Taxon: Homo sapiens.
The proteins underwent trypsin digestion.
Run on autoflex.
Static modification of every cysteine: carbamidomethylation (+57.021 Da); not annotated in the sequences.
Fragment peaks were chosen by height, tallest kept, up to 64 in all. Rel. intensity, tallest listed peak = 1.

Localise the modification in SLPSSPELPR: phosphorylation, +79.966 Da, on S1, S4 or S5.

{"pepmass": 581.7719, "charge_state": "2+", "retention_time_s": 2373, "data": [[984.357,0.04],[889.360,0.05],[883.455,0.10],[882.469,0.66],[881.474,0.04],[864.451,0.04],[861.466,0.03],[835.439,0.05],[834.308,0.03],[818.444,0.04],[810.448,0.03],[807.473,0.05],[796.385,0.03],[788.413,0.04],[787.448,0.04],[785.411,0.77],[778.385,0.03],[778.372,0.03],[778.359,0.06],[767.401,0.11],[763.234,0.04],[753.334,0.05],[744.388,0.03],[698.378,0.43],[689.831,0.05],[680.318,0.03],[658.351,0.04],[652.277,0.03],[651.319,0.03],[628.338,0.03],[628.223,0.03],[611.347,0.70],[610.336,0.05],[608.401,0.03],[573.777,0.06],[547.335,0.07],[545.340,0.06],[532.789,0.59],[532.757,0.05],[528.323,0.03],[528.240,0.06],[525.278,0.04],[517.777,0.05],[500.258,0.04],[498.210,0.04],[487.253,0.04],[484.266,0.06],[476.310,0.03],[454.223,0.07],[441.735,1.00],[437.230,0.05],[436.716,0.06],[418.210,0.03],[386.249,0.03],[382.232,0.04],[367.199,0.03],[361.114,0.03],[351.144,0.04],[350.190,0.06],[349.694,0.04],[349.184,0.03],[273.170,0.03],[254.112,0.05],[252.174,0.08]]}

Placement on S1 fits y8++ at 441.735, y7+ at 785.411 and y8+ at 882.469; placement on S4 does not. Ion evidence (y8++ at 441.735, y7+ at 785.411 and y8+ at 882.469) fits S1, not S5. The modification sits at S1, so the peptide is S[Phospho]LPSSPELPR.

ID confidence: near certain, 99%
Fragment assignments:
y8++: 441.735
y7+: 785.411
y5+: 611.347
y8+: 882.469
p-H3PO4++: 532.789
y6+: 698.378
y7-H2O+: 767.401
b5-H3PO4+: 454.223
y6++: 349.694
y8-H2O+: 864.451
b7-H3PO4+: 680.318
b4-H3PO4+: 367.199